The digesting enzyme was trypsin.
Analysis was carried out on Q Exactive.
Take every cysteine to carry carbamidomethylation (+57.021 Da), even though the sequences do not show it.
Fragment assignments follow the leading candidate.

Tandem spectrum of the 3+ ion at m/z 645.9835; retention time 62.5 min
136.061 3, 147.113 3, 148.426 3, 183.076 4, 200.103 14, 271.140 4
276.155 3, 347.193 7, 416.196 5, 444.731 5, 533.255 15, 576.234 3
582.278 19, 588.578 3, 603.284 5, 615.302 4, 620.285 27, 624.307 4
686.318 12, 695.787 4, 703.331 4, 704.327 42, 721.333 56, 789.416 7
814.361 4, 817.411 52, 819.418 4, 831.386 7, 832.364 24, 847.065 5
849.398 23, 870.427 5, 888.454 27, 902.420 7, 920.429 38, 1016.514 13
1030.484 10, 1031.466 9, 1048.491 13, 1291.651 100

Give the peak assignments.
y1 +K	147.113
y2 +E	276.155
y3 +A	347.193
y5 +GE	533.255
y6 +S	620.285
y7 +T	721.333
y8 +Q	849.398
y9 +A	920.429
y10 +Q	1048.491
b5	603.284
b6 +T	704.327
b7 +I	817.411
b8 +A	888.454
b8 2+	444.731
b9 +Q	1016.514
y7-H2O	703.331
y8-H2O	831.386
y8-NH3	832.364
y8-H2O 2+	416.196
y9-H2O	902.420
y10-H2O	1030.484
y10-NH3	1031.466
b6-H2O	686.318
b8-H2O	870.427
a7	789.416
AQ internal	200.103
AQA internal	271.140

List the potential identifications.
#1 KLMDDTIAQAQTSGEAEK (very strong)

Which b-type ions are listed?
b5, b6, b7, b8 and b9.

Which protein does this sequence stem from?
Glutamate/aspartate import solute-binding protein (gltI, Q9ZF60, Salmonella typhimurium), residues 247 to 264; it is shared, with other genes numbering 14.